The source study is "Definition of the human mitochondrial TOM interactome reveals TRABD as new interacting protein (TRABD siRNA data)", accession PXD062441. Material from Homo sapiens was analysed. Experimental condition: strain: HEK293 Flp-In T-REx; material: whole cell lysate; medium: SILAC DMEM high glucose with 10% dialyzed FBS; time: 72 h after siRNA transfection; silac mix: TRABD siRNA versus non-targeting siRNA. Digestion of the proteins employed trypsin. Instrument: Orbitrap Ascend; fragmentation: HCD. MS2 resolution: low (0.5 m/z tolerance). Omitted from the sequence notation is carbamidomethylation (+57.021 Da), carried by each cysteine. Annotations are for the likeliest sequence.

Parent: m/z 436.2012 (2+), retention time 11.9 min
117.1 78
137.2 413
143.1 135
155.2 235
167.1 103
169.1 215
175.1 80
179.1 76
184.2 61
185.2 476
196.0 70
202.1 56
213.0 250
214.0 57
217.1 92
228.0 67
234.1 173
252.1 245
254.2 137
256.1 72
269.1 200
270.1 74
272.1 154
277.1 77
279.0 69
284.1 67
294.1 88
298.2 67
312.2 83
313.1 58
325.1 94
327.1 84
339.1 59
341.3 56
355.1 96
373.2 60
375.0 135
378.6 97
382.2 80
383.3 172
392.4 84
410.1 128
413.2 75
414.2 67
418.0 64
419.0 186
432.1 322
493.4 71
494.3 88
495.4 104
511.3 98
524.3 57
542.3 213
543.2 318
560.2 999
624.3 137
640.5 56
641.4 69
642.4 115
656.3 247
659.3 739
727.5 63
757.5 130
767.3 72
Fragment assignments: 167.1 y1-H2O; 185.2 y1 or a2; 196.0 b2-NH3; 213.0 b2; 254.2 y2-H2O; 272.1 y2; 284.1 a3; 294.1 b3-H2O; 312.2 b3; 432.1 y3; 543.2 y4-NH3; 560.2 y4; 641.4 y5-H2O; 659.3 y5
Rank 1: DPVQCSR(+10.01) 0.99
Modifications: a heavy SILAC label on R7
Calculated mass: 870.3893 Da
Error: -1.7 ppm
Matched intensity: 41%
Protein match: Parkinson disease protein 7 (PARK7, Q99497)
Residues: 42-48
Order not fixed by the main ion series: D1-P2, S6-R7